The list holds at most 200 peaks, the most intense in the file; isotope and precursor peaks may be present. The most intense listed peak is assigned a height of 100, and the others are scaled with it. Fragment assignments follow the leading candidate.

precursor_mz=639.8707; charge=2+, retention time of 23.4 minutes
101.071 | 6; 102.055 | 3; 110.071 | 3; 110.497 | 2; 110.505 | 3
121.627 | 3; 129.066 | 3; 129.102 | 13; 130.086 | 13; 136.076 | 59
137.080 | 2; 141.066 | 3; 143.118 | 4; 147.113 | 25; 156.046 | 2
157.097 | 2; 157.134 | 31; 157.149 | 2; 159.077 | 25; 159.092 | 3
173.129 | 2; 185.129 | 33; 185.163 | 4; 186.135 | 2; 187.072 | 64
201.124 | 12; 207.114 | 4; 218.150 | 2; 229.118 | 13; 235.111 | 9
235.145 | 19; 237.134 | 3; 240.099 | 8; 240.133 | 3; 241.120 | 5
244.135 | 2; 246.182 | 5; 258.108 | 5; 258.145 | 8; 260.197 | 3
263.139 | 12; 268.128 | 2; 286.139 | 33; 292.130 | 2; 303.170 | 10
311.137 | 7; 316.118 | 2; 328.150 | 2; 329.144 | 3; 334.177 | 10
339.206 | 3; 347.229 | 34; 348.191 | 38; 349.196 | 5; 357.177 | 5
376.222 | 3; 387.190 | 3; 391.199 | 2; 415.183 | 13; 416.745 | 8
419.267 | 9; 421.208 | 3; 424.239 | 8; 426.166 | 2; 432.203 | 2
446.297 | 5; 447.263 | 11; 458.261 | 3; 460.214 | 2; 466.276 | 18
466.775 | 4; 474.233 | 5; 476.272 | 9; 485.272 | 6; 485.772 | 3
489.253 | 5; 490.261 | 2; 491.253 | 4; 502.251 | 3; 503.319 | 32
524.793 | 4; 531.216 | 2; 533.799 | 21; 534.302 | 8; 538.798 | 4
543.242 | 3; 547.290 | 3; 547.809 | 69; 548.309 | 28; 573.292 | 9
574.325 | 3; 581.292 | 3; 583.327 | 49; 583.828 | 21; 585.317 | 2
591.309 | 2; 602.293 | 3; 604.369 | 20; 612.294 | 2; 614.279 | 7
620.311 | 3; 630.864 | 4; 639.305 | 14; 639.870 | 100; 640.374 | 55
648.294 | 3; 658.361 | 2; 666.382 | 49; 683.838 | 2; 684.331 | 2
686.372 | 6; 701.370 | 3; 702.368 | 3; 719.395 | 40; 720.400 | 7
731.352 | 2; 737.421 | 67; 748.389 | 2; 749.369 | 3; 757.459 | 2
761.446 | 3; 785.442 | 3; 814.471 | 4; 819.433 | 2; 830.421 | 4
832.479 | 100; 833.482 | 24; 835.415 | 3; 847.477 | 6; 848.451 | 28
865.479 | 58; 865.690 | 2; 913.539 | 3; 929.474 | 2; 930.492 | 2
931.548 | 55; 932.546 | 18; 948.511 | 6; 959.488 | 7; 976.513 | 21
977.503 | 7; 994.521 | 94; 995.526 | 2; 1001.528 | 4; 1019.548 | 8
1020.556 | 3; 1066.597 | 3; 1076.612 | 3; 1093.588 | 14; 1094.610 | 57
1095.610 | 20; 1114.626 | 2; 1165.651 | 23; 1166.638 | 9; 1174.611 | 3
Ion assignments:
147.113,y1 +K
260.197,y2 +L
347.229,y3 +S
476.272,y4 +E
604.369,y5 +K
719.395,y6 +D
832.479,y7 +L
416.745,y7^2
931.548,y8 +V
466.276,y8^2
1094.610,y9 +Y
547.809,y9^2
1165.651,y10 +A
583.327,y10^2
185.129,b2 +IA
348.191,b3 +Y
447.263,b4 +V
1019.548,b9
129.102,y1-H2O
130.086,y1-NH3
458.261,y4-H2O
814.471,y7-H2O
913.539,y8-H2O
538.798,y9-H2O^2
574.325,y10-H2O^2
1001.528,b9-H2O
1114.626,b10-H2O
157.134,a2
419.267,a4
630.864,prec-H2O^2
639.870,prec^2
173.129,internal SL-CO
201.124,internal SL
229.118,internal LD
235.145,internal YV-CO
240.133,internal KE-H2O
258.145,internal KE
263.139,internal YV
334.177,internal AYV
376.222,internal YVL
491.253,internal YVLD
102.055,immonium E
136.076,immonium Y
137.080,immonium Y iso1
349.196,b3 iso1
466.775,y8^2 iso1
548.309,y9^2 iso1
583.828,y10^2 iso1
640.374,prec^2 iso1
720.400,y6 iso1
833.482,y7 iso1
932.546,y8 iso1
1020.556,b9 iso1
1095.610,y9 iso1
Proposed peptide: IAYVLDKESLK - 0.99
Theoretical neutral mass: 1277.7231 Da
Precursor mass error: +2.9 ppm
Matched intensity: 57%
Backbone bonds with an ion: 10 of 10
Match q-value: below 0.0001
From protein: Aminotransferase (Celly_0582, F0RAM4)
Protein positions: 371-381
Observed mass: 1277.727 Da
Order taken from the database: none
Probably mixed in: DAVEQAYGVTVK (2+, m/z 640.33): b2 187.072, y2 246.182, b3 286.139, b4 415.183, y4 446.297, y5 503.319, b5 543.242, b6 614.279, y6 666.382, y7 737.421, y8 865.479, y9 994.521, y10 1093.588

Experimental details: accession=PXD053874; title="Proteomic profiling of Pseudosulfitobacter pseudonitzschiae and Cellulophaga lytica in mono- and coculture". Species in the dataset: Cellulophaga lytica and Pseudosulfitobacter pseudonitzschiae. Experimental condition: material: cells from agar colonies; medium: RMAR agar (1.2% agar). Proteins were digested with trypsin. How were the spectra acquired? On Orbitrap Exploris 480, using HCD.